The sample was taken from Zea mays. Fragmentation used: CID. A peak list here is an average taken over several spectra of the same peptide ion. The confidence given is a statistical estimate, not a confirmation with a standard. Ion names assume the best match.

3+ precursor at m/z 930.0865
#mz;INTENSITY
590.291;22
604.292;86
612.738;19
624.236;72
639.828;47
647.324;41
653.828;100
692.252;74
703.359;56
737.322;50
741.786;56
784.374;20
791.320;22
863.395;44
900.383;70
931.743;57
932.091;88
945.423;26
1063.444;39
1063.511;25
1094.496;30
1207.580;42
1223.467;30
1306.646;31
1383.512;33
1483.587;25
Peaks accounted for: 624.236 y5, 737.322 y6 +I, 900.383 y7 +Y, 1063.444 y8 +Y, 1223.467 y9 +C(+57.02), 1383.512 y10 +C(+57.02), 692.252 y10++, 741.786 y11++ +V, 791.320 y12++ +V, 1094.496 b10, 1207.580 b11 +L, 604.292 b11++, 1306.646 b12 +V, 653.828 b12++, 703.359 b13++ +V, 863.395 b15++ +C(+57.02)C(+57.02)
Sequence: SVLDHIQGEDLVVC(+57.02)C(+57.02)YYIDC(+57.02)AMK
Certainty: 90%
Could also be: none close
Modifications: carbamidomethylation on C14, carbamidomethylation on C15 and carbamidomethylation on C20
Chemical formula: C119H186N30O39S4
Explained intensity: 69%
Cleavages seen: 9 of 22